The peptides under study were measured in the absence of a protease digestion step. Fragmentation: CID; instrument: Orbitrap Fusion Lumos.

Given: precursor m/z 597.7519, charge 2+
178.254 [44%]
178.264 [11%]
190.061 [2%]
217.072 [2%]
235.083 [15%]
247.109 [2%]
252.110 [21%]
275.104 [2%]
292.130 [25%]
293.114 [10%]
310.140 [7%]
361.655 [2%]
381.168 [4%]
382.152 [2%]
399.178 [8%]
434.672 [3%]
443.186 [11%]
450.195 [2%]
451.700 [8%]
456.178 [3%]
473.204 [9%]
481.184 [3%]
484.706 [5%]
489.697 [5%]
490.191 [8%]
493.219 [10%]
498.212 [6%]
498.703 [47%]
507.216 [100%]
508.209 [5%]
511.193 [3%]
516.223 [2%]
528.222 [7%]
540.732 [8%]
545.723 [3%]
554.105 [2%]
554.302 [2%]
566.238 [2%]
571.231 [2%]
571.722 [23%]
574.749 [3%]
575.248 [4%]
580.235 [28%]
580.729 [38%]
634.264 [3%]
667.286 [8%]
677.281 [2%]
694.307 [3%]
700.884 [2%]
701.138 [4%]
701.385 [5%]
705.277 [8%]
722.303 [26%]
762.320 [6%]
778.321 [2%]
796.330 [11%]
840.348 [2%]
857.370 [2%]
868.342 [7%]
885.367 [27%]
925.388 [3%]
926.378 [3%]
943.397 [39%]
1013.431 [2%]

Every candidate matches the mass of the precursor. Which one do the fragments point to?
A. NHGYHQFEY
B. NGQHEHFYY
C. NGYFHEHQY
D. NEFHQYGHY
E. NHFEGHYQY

E, which is NHFEGHYQY. b and y ions with a match: 5 for A, 4 for B, 6 for C, 5 for D and 15 for E.

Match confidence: 0.99
Assignments: {"b2-NH3": 235.08, "b2": 252.11, "y2-H2O": 292.13, "y2-NH3": 293.11, "y2": 310.14, "b6 2+": 361.66, "b3-H2O": 381.17, "b3-NH3": 382.15, "b3": 399.18, "b7-NH3 2+": 434.67, "b7 2+": 443.19, "y3-NH3": 456.18, "y3": 473.20, "b8-H2O 2+": 498.21, "b8-NH3 2+": 498.70, "b8 2+": 507.22, "b4-NH3": 511.19, "b4": 528.22, "y8 2+": 540.73, "y5": 667.29, "a6": 694.31, "b6-NH3": 705.28, "b6": 722.30, "y6-H2O": 778.32, "y6": 796.33, "a7": 857.37, "b7-NH3": 868.34, "b7": 885.37, "y7-H2O": 925.39, "y7-NH3": 926.38, "y7": 943.40, "b8": 1013.43}